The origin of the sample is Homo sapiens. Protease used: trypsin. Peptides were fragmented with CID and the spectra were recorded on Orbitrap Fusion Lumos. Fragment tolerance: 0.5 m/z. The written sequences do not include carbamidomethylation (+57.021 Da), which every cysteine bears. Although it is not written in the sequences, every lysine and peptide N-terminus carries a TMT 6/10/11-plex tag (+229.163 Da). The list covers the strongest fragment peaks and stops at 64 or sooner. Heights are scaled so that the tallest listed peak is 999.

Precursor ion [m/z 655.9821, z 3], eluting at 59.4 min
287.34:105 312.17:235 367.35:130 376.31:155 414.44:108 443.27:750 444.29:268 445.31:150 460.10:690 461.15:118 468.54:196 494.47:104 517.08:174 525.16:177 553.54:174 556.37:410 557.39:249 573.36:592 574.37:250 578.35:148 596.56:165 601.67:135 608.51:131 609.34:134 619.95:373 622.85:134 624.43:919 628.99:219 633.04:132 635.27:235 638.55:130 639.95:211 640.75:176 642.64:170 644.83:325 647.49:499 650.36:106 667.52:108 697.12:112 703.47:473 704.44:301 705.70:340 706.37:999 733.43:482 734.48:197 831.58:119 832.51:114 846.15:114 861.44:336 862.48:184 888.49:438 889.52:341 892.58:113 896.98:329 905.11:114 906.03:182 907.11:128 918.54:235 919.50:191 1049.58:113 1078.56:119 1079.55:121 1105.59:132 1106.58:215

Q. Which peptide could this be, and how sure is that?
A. TELCQGCGQFIMHR (confidence 99%)

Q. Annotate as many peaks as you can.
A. 312.17 [y2], 443.27 [y3], 556.37 [y4], 703.47 [y5], 831.58 [y6], 888.49 [y7], 1105.59 [y9], 553.54 [y9^2], 573.36 [b3], 733.43 [b4], 861.44 [b5], 918.54 [b6], 1078.56 [b7], 705.70 [b10^2], 650.36 [precursor-H2O^3], 444.29 [y3 M+1], 574.37 [b3 M+1], 734.48 [b4 M+1], 862.48 [b5 M+1]

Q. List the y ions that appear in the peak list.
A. y2, y3, y4, y5, y6, y7 and y9.

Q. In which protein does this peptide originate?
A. XIAP-associated factor 1 (XAF1, Q6GPH4), residues 109 to 122.

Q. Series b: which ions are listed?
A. b3, b4, b5, b6, b7 and b10.